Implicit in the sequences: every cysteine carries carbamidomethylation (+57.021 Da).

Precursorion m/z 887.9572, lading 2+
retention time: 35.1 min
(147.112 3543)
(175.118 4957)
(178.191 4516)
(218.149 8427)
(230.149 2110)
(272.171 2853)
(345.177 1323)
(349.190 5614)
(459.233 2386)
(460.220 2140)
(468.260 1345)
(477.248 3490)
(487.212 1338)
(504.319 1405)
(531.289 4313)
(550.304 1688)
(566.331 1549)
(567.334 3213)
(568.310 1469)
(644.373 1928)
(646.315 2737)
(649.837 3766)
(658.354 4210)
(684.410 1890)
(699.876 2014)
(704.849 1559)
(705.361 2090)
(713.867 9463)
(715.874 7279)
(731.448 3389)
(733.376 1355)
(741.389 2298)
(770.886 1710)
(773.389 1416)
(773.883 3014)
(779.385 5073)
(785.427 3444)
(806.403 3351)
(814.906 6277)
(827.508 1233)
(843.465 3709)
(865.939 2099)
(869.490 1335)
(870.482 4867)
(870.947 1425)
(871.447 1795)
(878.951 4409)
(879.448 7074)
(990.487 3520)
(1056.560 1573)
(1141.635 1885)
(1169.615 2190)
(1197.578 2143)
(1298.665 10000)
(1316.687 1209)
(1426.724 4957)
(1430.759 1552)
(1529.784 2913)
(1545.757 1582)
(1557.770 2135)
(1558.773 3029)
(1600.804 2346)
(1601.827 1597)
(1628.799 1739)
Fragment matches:
147.112: y1
218.149: y2
349.190: y3
477.248: y4
806.403: y7
990.487: y9
1316.687: y12
715.874: y13(2+)
1545.757: y14
773.389: y14(2+)
230.149: b2
345.177: b3
785.427: b7
1169.615: b11
1298.665: b12
649.837: b12(2+)
1426.724: b13
713.867: b13(2+)
1557.770: b14
779.385: b14(2+)
1628.799: b15
814.906: b15(2+)
460.220: y4-17
704.849: b13-18(2+)
705.361: b13-17(2+)
1141.635: a11
1600.804: a15
878.951: p-18(2+)
879.448: p-17(2+)
1558.773: b14 isotope
Candidate sequences:
  TKDNGIRPSSLEQMAK | 0.99
Calculated monoisotopic mass: 1773.9043 Da | Mass error: -2.5 ppm | Matched intensity: 59% | Cleavages seen: 10 of 15 | Protein: Trifunctional enzyme subunit beta, mitochondrial (HADHB, P55084) | Protein positions: 276-291 | Species: Homo sapiens | Termini: one end was not made by the enzyme | Residues the ladder does not order: T1-K2, G5-R7, P8-S9, S10-L11

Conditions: Organism of origin: Homo sapiens. Conditions of this sample: material: retinal pigment epithelium, organelle-enriched fraction; clinical group: no AMD (Minnesota Grading System stage 1). Protein cleavage by trypsin. Instrument: Orbitrap Fusion Lumos.